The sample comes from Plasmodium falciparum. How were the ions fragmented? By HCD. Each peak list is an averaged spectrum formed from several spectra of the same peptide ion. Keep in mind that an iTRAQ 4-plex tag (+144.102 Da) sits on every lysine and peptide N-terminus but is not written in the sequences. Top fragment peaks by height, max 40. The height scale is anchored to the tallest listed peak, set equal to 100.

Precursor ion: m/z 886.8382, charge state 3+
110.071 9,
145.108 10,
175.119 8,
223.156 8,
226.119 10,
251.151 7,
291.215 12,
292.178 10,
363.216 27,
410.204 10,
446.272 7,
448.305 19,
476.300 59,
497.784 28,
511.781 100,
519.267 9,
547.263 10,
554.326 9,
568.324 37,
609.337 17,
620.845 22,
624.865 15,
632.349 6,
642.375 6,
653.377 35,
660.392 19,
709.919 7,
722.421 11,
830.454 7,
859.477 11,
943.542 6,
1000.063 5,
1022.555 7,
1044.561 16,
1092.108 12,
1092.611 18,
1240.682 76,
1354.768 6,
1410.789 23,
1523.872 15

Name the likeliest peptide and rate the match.
FALPSPQHILGLPVGQHIYLSAR, 0.99

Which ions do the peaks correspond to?
175.119 = y1 +R, 446.272 = y4 +LSA, 609.337 = y5 +Y, 722.421 = y6 +I, 859.477 = y7 +H, 1044.561 = y9 +GQ, 1240.682 = y11 +PV, 620.845 = y11++, 1410.789 = y13 +GL, 1523.872 = y14 +L, 1000.063 = y18++, 1092.108 = y20++ +PS, 292.178 = b1 +F, 363.216 = b2 +A, 476.300 = b3 +L, 1022.555 = b8, 511.781 = b8++, 568.324 = b9++ +I, 624.865 = b10++ +L, 653.377 = b11++ +G, 709.919 = b12++ +L, 642.375 = b5-H2O, 448.305 = a3, 223.156 = internal-HI-CO, 226.119 = internal-PQ, 251.151 = internal-HI, 410.204 = internal-PSPQ, 519.267 = internal-PVGQH, 547.263 = internal-PSPQH, 632.349 = internal-PVGQHI, 110.071 = imm(H), 145.108 = tag ion, 1092.611 = y20++ isotope

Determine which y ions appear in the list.
y1, y4, y5, y6, y7, y9, y11, y13, y14, y18 and y20.